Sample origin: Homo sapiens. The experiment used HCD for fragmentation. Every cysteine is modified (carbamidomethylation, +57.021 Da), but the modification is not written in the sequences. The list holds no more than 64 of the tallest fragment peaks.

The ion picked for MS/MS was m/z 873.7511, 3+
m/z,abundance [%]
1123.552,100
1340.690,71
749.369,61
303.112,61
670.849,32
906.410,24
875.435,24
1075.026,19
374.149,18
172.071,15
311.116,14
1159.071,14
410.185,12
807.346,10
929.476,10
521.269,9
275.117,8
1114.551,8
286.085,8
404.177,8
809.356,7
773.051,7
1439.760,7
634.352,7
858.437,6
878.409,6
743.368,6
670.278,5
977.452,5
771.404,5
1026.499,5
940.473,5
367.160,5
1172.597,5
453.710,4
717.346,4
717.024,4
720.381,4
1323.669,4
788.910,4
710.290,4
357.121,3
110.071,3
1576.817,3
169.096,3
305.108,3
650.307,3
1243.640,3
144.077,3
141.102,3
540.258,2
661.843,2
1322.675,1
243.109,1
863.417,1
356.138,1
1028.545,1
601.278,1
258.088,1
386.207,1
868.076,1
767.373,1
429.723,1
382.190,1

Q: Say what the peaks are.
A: 1123.552 = y23^2+, 1340.690 = y14, 303.112 = b3, 670.849 = y14^2+, 1075.026 = y22^2+, 374.149 = b4, 172.071 = b2, 1159.071 = y24^2+, 929.476 = y9, 521.269 = y5, 275.117 = a3, 1114.551 = y23-18^2+, 286.085 = b3-17, 773.051 = y24^3+, 1439.760 = y15, 634.352 = y6, 858.437 = y8, 771.404 = y7, 1026.499 = y21^2+, 940.473 = y19^2+, 367.160 = internal PPGD, 1172.597 = y12, 720.381 = y15^2+, 1323.669 = y14-17, 788.910 = y16^2+, 357.121 = b4-17, 110.071 = imm. H, 1576.817 = y16, 169.096 = internal AP, 1243.640 = y13, 144.077 = a2, 141.102 = internal AP-28, 661.843 = y14-18^2+, 1322.675 = y14-18, 356.138 = b4-18, 1028.545 = y10, 386.207 = y7^2+, 868.076 = parent-17^3+, 429.723 = y8^2+

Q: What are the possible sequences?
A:
- NGMAPPGDTAMHVPAGSVASHLGTTSR (99%)